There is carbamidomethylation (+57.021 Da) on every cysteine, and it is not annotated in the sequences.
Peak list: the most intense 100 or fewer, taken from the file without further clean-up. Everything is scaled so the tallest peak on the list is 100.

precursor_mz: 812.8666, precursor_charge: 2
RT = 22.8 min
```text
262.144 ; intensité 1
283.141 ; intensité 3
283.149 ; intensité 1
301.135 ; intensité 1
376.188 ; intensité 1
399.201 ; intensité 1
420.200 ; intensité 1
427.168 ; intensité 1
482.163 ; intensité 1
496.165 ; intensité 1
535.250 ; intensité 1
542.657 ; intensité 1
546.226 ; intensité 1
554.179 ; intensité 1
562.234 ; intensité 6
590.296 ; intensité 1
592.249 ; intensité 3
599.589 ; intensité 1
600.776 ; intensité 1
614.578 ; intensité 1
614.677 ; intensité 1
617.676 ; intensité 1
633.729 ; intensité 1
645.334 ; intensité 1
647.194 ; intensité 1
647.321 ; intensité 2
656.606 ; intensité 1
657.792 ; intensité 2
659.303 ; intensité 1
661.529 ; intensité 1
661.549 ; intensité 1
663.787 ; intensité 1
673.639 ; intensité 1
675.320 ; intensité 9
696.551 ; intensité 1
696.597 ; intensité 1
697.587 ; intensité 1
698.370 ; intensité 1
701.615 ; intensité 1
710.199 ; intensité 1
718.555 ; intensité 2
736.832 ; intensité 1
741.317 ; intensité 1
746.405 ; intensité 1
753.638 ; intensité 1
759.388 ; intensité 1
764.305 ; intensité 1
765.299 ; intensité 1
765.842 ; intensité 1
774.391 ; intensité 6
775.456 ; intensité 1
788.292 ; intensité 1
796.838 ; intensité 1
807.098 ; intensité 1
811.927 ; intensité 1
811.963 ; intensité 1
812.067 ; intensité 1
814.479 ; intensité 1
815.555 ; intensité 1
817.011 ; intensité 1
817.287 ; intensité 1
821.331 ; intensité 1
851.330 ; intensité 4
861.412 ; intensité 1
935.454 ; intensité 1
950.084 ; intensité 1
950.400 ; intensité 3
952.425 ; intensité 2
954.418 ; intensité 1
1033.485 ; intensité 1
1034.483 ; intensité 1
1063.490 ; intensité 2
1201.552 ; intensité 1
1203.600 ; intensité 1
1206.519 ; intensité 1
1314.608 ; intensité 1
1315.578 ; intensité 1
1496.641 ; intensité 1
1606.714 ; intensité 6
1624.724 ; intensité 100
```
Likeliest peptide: YFNHLVSGDGDSADK
ID confidence: near certain
Modifications: none
Molecular formula: C70H101N19O26
Monoisotopic mass: 1623.7165 Da
Taxon: Caulobacter vibrioides
Peak annotations: 283.14 a2, 420.20 y4, 562.23 b4, 592.25 y6, 600.78 y12++, 647.32 a5, 657.79 y13++, 675.32 b5, 764.31 y8, 774.39 b6, 851.33 y9, 861.41 b7, 950.40 y10, 1033.49 b9, 1063.49 y11

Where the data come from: Species of origin: Caulobacter vibrioides NA1000. Conditions of this sample: strain: NA1000; medium: PYE. Proteins were cut into peptides with trypsin. The instrument in this experiment was timsTOF Pro.